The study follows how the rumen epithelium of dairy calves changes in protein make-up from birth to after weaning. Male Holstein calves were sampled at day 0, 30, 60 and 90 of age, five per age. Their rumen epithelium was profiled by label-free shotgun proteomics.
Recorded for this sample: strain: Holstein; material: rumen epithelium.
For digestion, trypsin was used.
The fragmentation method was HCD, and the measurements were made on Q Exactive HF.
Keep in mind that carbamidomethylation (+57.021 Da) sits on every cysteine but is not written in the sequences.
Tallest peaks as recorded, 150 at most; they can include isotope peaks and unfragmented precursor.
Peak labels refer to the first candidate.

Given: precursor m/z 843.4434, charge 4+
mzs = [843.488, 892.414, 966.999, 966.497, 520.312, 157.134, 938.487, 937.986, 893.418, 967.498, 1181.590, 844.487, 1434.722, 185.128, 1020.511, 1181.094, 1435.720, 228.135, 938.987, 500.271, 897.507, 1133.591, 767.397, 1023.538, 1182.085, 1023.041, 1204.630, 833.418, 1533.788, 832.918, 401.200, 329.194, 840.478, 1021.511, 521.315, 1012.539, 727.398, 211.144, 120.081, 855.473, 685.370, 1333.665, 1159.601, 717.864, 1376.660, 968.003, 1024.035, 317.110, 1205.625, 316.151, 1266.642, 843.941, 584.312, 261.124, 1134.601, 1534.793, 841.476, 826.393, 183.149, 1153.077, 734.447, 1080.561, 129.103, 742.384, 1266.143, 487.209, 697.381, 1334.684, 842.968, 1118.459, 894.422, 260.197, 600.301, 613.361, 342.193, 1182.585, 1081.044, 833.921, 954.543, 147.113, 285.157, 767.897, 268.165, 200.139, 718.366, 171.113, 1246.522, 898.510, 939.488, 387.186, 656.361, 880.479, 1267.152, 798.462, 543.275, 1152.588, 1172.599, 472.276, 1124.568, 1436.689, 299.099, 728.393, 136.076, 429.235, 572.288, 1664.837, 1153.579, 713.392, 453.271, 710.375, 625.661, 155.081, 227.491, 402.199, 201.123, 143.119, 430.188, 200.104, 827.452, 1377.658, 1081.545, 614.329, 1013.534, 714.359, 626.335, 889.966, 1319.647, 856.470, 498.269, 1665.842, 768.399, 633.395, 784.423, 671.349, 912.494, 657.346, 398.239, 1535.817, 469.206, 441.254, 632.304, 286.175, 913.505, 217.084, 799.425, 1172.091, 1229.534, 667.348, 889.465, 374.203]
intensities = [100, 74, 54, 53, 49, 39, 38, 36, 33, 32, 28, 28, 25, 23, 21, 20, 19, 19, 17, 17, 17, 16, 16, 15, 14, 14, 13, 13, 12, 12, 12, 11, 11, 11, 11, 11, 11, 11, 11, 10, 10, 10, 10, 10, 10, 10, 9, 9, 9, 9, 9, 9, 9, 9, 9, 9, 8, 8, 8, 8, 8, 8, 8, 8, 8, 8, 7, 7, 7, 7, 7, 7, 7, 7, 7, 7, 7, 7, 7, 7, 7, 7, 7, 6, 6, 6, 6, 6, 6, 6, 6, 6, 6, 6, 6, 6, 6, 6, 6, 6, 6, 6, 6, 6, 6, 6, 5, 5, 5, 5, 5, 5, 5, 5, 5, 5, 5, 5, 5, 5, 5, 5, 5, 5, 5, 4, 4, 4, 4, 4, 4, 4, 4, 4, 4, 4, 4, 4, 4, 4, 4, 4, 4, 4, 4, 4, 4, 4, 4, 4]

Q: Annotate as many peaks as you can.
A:
mz,ion
329.194,y3+ +GPR
632.304,y6+ +SSE
892.414,y8+ +PY
1020.511,y9+ +K
1133.591,y10+ +L
1204.630,y11+ +A
1333.665,y12+ +E
1434.722,y13+ +T
717.864,y13++
1533.788,y14+ +V
767.397,y14++
1664.837,y15+ +M
832.918,y15++
889.465,y16++ +L
937.986,y17++ +P
625.661,y17+++
966.497,y18++ +G
1023.041,y19++ +L
1080.561,y20++ +D
1152.588,y22++ +GS
1181.094,y23++ +G
1266.143,y25++ +GI
185.128,b2+ +AI
286.175,b3+ +T
401.200,b4+ +D
500.271,b5+ +V
727.398,b7+ +IN
840.478,b8+ +I
897.507,b9+ +G
1172.091,y23-H2O++
268.165,b3-H2O+
710.375,b7-NH3+
880.479,b9-NH3+
157.134,a2+
472.276,a5+
143.119,int(IG-CO)
155.081,int(GP)
171.113,int(IG)
183.149,int(PL-CO)
200.139,int(IN-CO)
201.123,int(VT)
211.144,int(PL)
217.084,int(TD)
228.135,int(IN)
261.124,int(PY)
285.157,int(NIG)
316.151,int(TDV)
317.110,int(GGSD)
398.239,int(INIG)
429.235,int(ITDV)
441.254,int(PLMV)
136.076,imm(Y)
718.366,y13++ iso1
767.897,y14++ iso1
768.399,y14++ iso2
833.418,y15++ iso1
833.921,y15++ iso2
841.476,b8+ iso1
889.966,y16++ iso1
893.418,y8+ iso1
894.422,y8+ iso2
898.510,b9+ iso1
938.487,y17++ iso1
938.987,y17++ iso2
939.488,y17++ iso3
966.999,y18++ iso1
967.498,y18++ iso2
968.003,y18++ iso3
1021.511,y9+ iso1
1023.538,y19++ iso1
1024.035,y19++ iso2
1134.601,y10+ iso1
1172.599,y23-H2O++ iso1
1181.590,y23++ iso1
1182.085,y23++ iso2
1182.585,y23++ iso3
1205.625,y11+ iso1
1266.642,y25++ iso1
1267.152,y25++ iso2
1435.720,y13+ iso1
1534.793,y14+ iso1
1665.842,y15+ iso1

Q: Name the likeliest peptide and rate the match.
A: AITDVINIGIGGSDLGPLMVTEALKPYSSEGPR
Est. probability: 99%

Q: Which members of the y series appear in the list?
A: y3, y6, y8, y9, y10, y11, y12, y13, y14, y15, y16, y17, y18, y19, y20, y22, y23 and y25.

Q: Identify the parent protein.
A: Glucose-6-phosphate isomerase (GPI, Q3ZBD7), residues 148 to 180.

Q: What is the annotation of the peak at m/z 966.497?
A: You are looking at y18++ at m/z 966.497, which corresponds to the last 18 residues (GPLMVTEALKPYSSEGPR), charge 2+.